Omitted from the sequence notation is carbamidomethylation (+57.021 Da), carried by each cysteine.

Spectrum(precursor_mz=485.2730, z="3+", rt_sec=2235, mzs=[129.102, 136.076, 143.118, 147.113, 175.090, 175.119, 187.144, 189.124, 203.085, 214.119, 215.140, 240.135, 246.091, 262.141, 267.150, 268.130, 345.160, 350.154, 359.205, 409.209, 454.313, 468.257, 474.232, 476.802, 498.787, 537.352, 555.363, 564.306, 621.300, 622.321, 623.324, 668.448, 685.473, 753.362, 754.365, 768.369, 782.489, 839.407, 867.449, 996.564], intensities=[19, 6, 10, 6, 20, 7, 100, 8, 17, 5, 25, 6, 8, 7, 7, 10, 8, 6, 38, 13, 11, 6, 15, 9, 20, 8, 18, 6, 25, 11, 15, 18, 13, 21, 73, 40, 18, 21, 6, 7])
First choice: (carb)-IGIMPGYIHKPGK [very low]
Annotation:
  147.11 y1
  996.56 y9
  498.79 y9²⁺
  564.31 y10²⁺
  214.12 b2
  129.10 a1
  136.08 immonium Y

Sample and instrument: The sample was obtained from Arabidopsis thaliana. Label-free proteomics of Arabidopsis seedlings overexpressing AtYchF1 or AtRPS7 in their respective knockdown mutant backgrounds. Lines expressing interaction-deficient mutant forms are included to assess the functional significance of the YchF1–RPS7 interaction, with Columbia wild type as a control. Experimental condition: material: whole seedlings; time: 11 days old. Protease used: trypsin. MS/MS on Orbitrap Fusion Lumos, fragmentation by HCD.